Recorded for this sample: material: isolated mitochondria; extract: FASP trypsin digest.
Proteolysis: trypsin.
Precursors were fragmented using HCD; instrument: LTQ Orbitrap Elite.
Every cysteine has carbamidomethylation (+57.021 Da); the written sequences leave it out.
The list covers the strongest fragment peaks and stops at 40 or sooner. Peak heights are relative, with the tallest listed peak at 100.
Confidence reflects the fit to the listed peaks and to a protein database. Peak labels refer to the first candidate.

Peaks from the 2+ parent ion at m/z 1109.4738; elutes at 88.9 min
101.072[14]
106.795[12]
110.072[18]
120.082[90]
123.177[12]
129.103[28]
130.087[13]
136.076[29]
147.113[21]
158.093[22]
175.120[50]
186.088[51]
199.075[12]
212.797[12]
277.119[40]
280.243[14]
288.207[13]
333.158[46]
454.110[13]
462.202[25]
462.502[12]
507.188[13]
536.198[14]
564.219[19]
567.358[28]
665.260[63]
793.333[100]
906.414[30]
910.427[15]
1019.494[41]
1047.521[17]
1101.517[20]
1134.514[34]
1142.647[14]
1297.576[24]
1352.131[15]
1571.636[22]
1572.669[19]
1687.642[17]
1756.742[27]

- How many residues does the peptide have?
  18 residues in total.

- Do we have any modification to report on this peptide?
  Negative.

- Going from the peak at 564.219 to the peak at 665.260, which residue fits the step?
  A gap of 101.041 fits threonine (T), residue mass 101.048.

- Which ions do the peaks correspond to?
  {"y_1": 175.12, "y_4": 564.22, "y_5": 665.26, "y_6": 793.33, "y_7": 906.41, "y_8": 1019.49, "y_9": 1134.51, "y_10": 1297.58, "y_12": 1571.64, "y_14": 1756.74, "b_2": 186.09, "b_3": 333.16, "b_4": 462.20, "a_2": 158.09, "int. FE": 277.12, "imm. Q": 101.07, "imm. F": 120.08, "imm. Y": 136.08}

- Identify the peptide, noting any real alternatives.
  NAFEANNCYDLIQTCNDR
Reliability: 99%

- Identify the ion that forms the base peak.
  The signal at m/z 793.333 is annotated y_6: the last 6 residues (QTCNDR), charge 1+.

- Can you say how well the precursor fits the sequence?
  Compared with the calculated m/z (1109.4680), the error amounts to +5.2 ppm.